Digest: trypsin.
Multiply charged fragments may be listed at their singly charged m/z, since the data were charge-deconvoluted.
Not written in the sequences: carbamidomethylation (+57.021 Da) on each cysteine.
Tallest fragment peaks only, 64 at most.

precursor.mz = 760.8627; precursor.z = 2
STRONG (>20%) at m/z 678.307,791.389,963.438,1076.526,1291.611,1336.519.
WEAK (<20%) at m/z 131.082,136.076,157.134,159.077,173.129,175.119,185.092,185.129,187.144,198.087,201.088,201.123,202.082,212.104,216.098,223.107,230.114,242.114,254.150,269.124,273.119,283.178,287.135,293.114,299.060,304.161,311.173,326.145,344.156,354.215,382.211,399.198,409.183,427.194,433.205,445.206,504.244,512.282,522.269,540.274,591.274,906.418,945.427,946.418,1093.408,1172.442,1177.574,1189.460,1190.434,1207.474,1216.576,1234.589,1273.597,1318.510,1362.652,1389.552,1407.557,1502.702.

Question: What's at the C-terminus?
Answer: Arginine, i.e. R.

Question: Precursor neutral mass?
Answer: Computed: 1519.711 Da. Method: (m/z − 1.00728) × 2.

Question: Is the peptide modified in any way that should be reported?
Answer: Modifications to report: none.

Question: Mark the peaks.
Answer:
- 131.082: a2
- 159.077: b2
- 173.129: int(LS-CO)
- 175.119: y1
- 198.087: int(GGT-H2O)
- 201.088: int(AE)
- 201.123: int(LS)
- 212.104: b3-H2O
- 216.098: int(GGT)
- 230.114: b3
- 269.124: b4-H2O
- 287.135: b4
- 304.161: y2
- 326.145: b5-H2O
- 344.156: b5
- 427.194: b6-H2O
- 433.205: y3
- 445.206: b6
- 504.244: y4
- 540.274: b7-H2O
- 591.274: y5
- 678.307: y6
- 791.389: y7
- 906.418: y8
- 945.427: y9-H2O
- 946.418: y9-NH3
- 963.438: y9
- 1076.526: y10
- 1177.574: y11
- 1216.576: y12-H2O
- 1234.589: y12
- 1273.597: y13-H2O
- 1291.611: y13
- 1362.652: y14

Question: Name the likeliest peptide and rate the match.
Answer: SAAGGTLGDLSSAEER, 0.99

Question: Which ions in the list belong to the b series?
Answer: b2, b3, b4, b5 and b6.

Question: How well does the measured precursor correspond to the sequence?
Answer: The expected m/z is 760.8630, making the error -0.4 ppm.

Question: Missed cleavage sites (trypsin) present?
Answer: No site was missed.